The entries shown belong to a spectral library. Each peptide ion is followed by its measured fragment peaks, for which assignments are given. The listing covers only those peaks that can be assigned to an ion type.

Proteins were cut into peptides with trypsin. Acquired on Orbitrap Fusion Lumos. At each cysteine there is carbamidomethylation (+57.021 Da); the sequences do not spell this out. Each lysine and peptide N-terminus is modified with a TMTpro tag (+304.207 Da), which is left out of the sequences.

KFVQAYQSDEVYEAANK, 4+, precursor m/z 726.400
136.075 <317> = immonium Y; 203.066 <28> = int SD; 245.076 <49> = int DE
265.118 <53> = int YE-CO; 283.185 <22> = y2++; 292.129 <24> = int YQ
293.113 <137> = int YE; 305.214 <103> = cleaved tag; 331.125 <25> = int QSD
332.108 <50> = int SDE; 364.149 <45> = int YEA; 369.262 <25> = b1++
442.796 <44> = b2++; 451.320 <279> = y1; 492.331 <94> = b3++
548.337 <62> = y2-NH3; 556.360 <262> = b4++; 565.362 <502> = y2
591.878 <480> = b5++; 619.373 <45> = y3-NH3; 636.400 <299> = y3
673.410 <363> = b6++; 707.436 <193> = y4; 737.439 <299> = b7++
737.940 <362> = b7++ isotope; 780.955 <63> = b8++; 836.480 <85> = y5
838.468 <273> = b9++; 838.969 <413> = b9++ isotope; 902.989 <519> = b10++
903.490 <1000> = b10++ isotope; 952.523 <145> = b11++; 953.025 <325> = b11++ isotope
999.541 <54> = y6; 1111.709 <20> = b4; 1182.749 <23> = b5
1345.815 <31> = b6
Est. probability: 0.99

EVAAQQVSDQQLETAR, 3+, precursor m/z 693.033
143.081 <18> = int AA; 175.119 <85> = y1; 200.103 <98> = int AQ
203.066 <23> = int SD; 246.156 <42> = y2; 257.124 <70> = int QQ
271.140 <17> = int AAQ; 328.161 <29> = int AQQ; 331.124 <32> = int SDQ
347.203 <139> = y3; 372.151 <18> = int DQQ; 406.263 <25> = a1
434.257 <217> = b1; 459.183 <27> = int SDQQ; 476.245 <133> = y4
505.332 <40> = a2; 533.326 <397> = b2; 576.368 <37> = a3
586.352 <18> = b3-H2O; 589.329 <149> = y5; 604.363 <1000> = b3
647.405 <44> = a4; 675.400 <604> = b4; 699.375 <21> = y6-H2O
700.366 <26> = y6-NH3; 717.387 <115> = y6; 775.460 <42> = a5
803.458 <305> = b5; 827.442 <20> = y7-H2O; 828.420 <87> = y7-NH3
845.446 <206> = y7; 903.520 <17> = a6; 914.488 <28> = b6-NH3
931.516 <126> = b6; 943.448 <15> = y8-NH3; 960.472 <140> = y8
1029.497 <30> = y9-H2O; 1047.504 <607> = y9; 1128.562 <18> = y10-H2O
1129.562 <25> = y10-H2O isotope; 1146.573 <209> = y10; 1232.637 <14> = b9
1256.622 <18> = y11-H2O; 1257.613 <55> = y11-NH3; 1274.632 <62> = y11
Est. probability: 0.99